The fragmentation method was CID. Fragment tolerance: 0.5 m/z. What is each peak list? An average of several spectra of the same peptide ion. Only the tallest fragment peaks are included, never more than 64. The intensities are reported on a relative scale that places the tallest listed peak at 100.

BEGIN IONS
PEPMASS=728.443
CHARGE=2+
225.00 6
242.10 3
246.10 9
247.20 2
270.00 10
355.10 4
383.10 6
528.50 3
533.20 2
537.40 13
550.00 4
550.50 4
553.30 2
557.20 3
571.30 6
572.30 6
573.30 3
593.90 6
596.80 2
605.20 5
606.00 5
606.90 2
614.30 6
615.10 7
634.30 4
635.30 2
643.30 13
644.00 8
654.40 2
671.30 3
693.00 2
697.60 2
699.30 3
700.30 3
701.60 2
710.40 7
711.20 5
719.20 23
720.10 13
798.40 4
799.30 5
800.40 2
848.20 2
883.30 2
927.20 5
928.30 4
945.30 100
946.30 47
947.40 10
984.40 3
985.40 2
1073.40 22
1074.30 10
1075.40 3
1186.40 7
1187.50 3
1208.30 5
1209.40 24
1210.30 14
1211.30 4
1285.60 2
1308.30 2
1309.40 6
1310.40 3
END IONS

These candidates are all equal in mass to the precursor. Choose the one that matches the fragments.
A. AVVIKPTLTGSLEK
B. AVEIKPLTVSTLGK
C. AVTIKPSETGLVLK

Option A.

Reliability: high
Peak labels: 242.10 -> a_3 | 270.00 -> b_3 | 355.10 -> a_4 | 383.10 -> b_4 | 533.20 -> y_5 | 537.40 -> y_10^2+ | 643.30 -> y_12^2+ | 719.20 -> prec-18^2+ | 945.30 -> y_9 | 946.30 -> y_9 M+1 | 1073.40 -> y_10 | 1074.30 -> y_10 M+1 | 1285.60 -> y_12